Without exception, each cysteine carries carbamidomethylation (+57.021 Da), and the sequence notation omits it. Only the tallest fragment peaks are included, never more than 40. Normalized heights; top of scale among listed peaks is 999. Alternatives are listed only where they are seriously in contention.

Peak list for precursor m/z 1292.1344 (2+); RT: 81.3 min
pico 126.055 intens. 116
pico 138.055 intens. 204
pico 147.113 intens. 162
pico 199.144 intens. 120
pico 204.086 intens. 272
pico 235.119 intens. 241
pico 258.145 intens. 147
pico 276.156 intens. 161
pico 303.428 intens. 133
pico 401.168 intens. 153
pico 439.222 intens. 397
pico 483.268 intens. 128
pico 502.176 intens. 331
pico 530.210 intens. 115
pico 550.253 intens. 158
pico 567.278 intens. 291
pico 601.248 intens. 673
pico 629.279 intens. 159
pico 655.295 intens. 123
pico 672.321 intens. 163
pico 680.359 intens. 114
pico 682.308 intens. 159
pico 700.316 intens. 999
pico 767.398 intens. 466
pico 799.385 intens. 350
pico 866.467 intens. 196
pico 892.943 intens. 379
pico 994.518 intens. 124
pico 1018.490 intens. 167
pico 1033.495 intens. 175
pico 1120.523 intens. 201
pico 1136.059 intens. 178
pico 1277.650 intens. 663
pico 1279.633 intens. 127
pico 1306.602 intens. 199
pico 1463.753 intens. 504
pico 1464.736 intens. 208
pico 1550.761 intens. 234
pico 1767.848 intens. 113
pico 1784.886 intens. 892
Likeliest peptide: VVN(+0.98)GEEAVPHSWPWQVSLQYEK (prob. 0.85)
Chemical formula: C119H171N29O36
Calculated mass: 2582.2442 Da
Error: +3.9 ppm
Stretches of unproven order: N3-E6, P9-H10, P13-W14
What each peak is:
m/z 147.113: y1
m/z 199.144: b2
m/z 235.119: internal-PH
m/z 258.145: y2-H2O
m/z 276.156: y2
m/z 401.168: internal-VN(+0.98)GE
m/z 439.222: y3
m/z 550.253: y4-NH3
m/z 567.278: y4
m/z 629.279: b6
m/z 672.321: a7
m/z 680.359: y5
m/z 682.308: b7-H2O
m/z 700.316: b7
m/z 767.398: y6
m/z 799.385: b8
m/z 866.467: y7
m/z 892.943: y14²⁺
m/z 994.518: y8
m/z 1033.495: b10
m/z 1120.523: b11
m/z 1277.650: y10
m/z 1306.602: b12
m/z 1463.753: y11
m/z 1550.761: y12
m/z 1767.848: y14-NH3
m/z 1784.886: y14

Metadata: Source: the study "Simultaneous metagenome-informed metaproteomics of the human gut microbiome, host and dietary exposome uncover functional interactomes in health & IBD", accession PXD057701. Species in the dataset: Homo sapiens and Mus musculus. The digestion used trypsin. The peptide ions were fragmented by HCD.